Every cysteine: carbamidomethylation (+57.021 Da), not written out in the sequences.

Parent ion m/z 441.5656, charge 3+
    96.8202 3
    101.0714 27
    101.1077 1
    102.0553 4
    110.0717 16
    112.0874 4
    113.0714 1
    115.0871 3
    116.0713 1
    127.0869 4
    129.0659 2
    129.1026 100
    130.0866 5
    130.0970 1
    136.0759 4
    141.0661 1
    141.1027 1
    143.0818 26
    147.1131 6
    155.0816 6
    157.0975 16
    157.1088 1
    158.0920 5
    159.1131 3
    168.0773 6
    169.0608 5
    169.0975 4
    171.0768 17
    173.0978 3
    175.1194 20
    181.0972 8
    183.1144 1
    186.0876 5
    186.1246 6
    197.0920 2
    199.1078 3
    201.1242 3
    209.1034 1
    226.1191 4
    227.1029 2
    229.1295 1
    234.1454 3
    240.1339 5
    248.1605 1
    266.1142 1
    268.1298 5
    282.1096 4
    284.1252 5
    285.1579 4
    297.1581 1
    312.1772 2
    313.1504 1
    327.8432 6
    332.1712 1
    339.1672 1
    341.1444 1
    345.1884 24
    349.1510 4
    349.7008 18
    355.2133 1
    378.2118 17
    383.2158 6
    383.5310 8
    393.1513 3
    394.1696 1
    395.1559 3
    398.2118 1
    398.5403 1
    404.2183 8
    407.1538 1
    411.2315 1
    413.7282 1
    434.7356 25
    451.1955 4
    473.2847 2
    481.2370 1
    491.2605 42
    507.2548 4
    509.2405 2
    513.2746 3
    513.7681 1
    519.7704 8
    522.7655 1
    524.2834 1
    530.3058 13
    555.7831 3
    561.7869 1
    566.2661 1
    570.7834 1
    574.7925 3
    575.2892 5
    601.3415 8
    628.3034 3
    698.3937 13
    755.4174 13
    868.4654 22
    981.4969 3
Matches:
- AEPQAQPQLQGR 0.90
PTMs: none; Chemical formula: C55H91N19O19; Precursor mass error: +0.8 ppm; Share of listed intensity explained: 16%; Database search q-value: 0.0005; Taxon: Homo sapiens; Order not shown by the fragments: A1-P3, Q4-A5, L9-G11
Fragment matches: 101.0714 is Imm-Q; 175.1194 is y1; 349.7008 is y6++; 698.3937 is y6; 601.3415 is y5; 158.0920 is y1-NH3; 112.0874 is Imm-R-NH3; 102.0553 is Imm-E; 513.2746 is y9++; 473.2847 is y4; 157.1088 is y1-H2O; 413.7282 is y7++

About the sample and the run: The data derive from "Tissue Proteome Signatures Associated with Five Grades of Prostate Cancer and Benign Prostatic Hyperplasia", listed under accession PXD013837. Species sampled: Homo sapiens. Conditions of this sample: material: prostate tissue; clinical group: benign prostatic hyperplasia. Proteins were cut into peptides with trypsin. These are HCD spectra acquired on Q Exactive.